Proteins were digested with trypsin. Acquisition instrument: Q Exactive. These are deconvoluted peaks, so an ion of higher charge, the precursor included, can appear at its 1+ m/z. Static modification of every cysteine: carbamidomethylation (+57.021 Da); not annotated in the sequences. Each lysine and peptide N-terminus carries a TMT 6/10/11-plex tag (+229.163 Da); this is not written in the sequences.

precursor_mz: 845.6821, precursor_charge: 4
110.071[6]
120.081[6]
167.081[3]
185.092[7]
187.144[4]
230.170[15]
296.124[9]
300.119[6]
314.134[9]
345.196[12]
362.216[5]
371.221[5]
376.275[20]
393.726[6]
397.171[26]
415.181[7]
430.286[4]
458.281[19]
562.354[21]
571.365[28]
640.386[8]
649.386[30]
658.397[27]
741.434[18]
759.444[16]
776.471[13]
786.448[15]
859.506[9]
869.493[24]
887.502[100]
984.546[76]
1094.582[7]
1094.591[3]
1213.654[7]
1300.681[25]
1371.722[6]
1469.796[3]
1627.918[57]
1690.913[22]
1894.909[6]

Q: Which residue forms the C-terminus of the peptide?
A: K (lysine).

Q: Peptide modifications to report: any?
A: No reportable modification.

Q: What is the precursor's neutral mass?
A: From (m/z − 1.00728) × 4 we get 3378.699 Da.

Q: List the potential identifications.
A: DLLSTQPSETLASSDSFASTQPTHSWK - 98%

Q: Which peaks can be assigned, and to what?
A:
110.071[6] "imm H"
120.081[6] "imm F"
167.081[3] "internal PS-H2O"
185.092[7] "internal PS"
187.144[4] "none"
230.170[15] "tag ion"
296.124[9] "internal PSE-H2O"
300.119[6] "none"
314.134[9] "internal PSE"
345.196[12] "b_1+"
362.216[5] "none"
371.221[5] "none"
376.275[20] "y_1+"
393.726[6] "y_4++"
397.171[26] "none"
415.181[7] "internal PSET"
430.286[4] "a_2+"
458.281[19] "b_2+"
562.354[21] "y_2+"
571.365[28] "b_3+"
640.386[8] "b_4-H2O+"
649.386[30] "y_3+"
658.397[27] "b_4+"
741.434[18] "b_5-H2O+"
759.444[16] "b_5+"
776.471[13] "none"
786.448[15] "y_4+"
859.506[9] "a_6+"
869.493[24] "b_6-H2O+"
887.502[100] "b_6+"
984.546[76] "b_7+"
1094.582[7] "none"
1094.591[3] "y_7-H2O+"
1213.654[7] "y_8+"
1300.681[25] "y_9+"
1371.722[6] "y_10+"
1469.796[3] "none"
1627.918[57] "none"
1690.913[22] "none"
1894.909[6] "y_15+"